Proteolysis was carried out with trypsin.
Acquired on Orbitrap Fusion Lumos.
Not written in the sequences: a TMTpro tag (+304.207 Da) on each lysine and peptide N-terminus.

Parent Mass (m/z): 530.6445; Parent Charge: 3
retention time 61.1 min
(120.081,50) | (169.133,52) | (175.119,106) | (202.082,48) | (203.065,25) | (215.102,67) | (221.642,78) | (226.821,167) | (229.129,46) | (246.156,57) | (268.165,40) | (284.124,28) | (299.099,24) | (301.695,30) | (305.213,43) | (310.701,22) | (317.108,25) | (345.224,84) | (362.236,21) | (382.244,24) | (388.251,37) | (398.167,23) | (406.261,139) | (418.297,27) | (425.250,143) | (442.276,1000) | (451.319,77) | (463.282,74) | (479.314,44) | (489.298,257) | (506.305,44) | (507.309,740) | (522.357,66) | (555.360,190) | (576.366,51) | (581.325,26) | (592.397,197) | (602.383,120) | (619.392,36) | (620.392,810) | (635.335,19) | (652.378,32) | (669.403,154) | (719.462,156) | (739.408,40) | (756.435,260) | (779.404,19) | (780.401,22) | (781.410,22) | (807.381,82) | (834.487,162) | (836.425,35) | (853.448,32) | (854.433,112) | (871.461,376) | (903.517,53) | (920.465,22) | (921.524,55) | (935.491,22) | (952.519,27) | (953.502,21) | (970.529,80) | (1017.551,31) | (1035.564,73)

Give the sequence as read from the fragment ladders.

The precursor is at m/z 530.6445, its charge is 3+, and its neutral mass is 1588.912 Da.

y series, C-terminal end first, starting from the mass of water plus a proton (19.018):
y1 175.119: +156.101 = R
y2 246.156: +71.037 = A
y3 345.224: +99.068 = V
y4 442.276: +97.052 = P
y5 555.360: +113.084 = L/I
y6 669.403: +114.043 = N
y7 756.435: +87.032 = S
y8 871.461: +115.026 = D
y9 970.529: +99.068 = V
Remainder from the last y ion to MH+: 619.39 = a gap of unknown composition

b ions in order from the N-terminus, measured from a proton (1.007):
b1 406.261: +405.254 = T with the terminal +304.21
b2 507.309: +101.048 = T
b3 620.392: +113.083 = L/I
b4 719.462: +99.070 = V
b5 834.487: +115.025 = D
b6 921.524: +87.037 = S
b7 1035.564: +114.040 = N

The spectrum matches TTIVDSNLPVAR, whose calculated mass is 1588.911 Da. The masses do not tell L from I, so that choice is not read from the ladders.

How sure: firm, 99%
Annotation: y1 175.12, y2 246.16, y3 345.22, y4 442.28, y4^2 221.64, y5 555.36, y6 669.40, y7 756.44, y8 871.46, y9 970.53, b1 406.26, b2 507.31, b3 620.39, b4 719.46, b5 834.49, b6 921.52, b7 1035.56, y2-NH3 229.13, y4-NH3 425.25, y6-NH3 652.38, y7-NH3 739.41, y8-H2O 853.45, y8-NH3 854.43, y9-H2O 952.52, y9-NH3 953.50, b2-H2O 489.30, b3-H2O 602.38, b6-H2O 903.52, b7-H2O 1017.55, a2 479.31, a3 592.40, internal SN 202.08, internal DS 203.07, internal VD 215.10, internal PVA 268.17, internal DSN-H2O 299.10, internal DSN 317.11, tag ion 305.21